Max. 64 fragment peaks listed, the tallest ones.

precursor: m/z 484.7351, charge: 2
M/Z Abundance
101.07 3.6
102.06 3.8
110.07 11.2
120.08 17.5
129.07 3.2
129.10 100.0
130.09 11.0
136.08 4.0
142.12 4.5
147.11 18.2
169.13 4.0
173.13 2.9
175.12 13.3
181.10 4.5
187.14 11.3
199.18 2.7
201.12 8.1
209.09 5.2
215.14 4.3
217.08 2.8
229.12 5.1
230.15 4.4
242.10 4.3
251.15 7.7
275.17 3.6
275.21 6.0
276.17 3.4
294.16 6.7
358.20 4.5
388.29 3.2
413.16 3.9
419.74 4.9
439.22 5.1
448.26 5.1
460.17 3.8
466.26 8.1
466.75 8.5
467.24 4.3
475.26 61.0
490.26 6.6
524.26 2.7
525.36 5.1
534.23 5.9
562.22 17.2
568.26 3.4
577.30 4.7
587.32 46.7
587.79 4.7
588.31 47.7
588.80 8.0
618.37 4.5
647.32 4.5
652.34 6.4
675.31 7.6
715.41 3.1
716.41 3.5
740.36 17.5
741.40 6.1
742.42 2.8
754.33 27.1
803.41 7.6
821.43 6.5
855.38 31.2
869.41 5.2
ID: ITGEEYEK (prob. 0.95)
Calculated mass: 967.4498 Da; Precursor mass error: +6.0 ppm; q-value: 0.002; Protein match: CBS domain-containing protein (ehaS, Q6LX86); Protein positions: 162-169; Species: Methanococcus maripaludis; Order not shown by the fragments: G3-E5, Y6-E7
Peaks accounted for: 102.06: Imm-E | 129.10: y1-18 | 130.09: y1-17 | 136.08: Imm-Y | 147.11: y1 | 187.14: a2 | 215.14: b2 | 439.22: y3 | 754.33: y6 | 855.38: y7

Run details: Organisms in this study: Nitratidesulfovibrio vulgaris str. Hildenborough and Methanococcus maripaludis S2. The digest was prepared with trypsin. Instrument: Orbitrap Exploris 480, HCD.